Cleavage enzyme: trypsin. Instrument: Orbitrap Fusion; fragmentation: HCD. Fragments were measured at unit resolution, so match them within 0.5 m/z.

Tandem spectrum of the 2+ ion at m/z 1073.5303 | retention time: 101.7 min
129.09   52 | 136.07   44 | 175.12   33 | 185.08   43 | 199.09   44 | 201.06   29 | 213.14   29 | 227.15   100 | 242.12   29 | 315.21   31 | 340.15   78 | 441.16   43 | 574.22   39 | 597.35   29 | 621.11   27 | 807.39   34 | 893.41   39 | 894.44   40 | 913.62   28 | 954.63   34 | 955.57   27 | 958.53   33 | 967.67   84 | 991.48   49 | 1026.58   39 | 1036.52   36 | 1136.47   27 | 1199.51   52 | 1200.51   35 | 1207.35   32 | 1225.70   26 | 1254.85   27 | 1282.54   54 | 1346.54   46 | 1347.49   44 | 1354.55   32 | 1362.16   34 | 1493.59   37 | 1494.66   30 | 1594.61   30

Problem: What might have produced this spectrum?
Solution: IVPELTFFYDNSLVEGM[Oxidation]R
Chance of being right: 99%

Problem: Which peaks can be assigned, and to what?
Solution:
136.07,Imm-Y
175.12,y1
185.08,a2
213.14,b2
807.39,y7
967.67,y16++
1036.52,y9
1199.51,y10
1200.51,y10 M+1
1225.70,b10
1346.54,y11
1347.49,y11 M+1
1493.59,y12
1494.66,y12 M+1
1594.61,y13

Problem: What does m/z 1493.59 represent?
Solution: m/z 1493.59 is labelled y12, which refers to the last 12 residues (FFYDNSLVEGMR), charge 1+.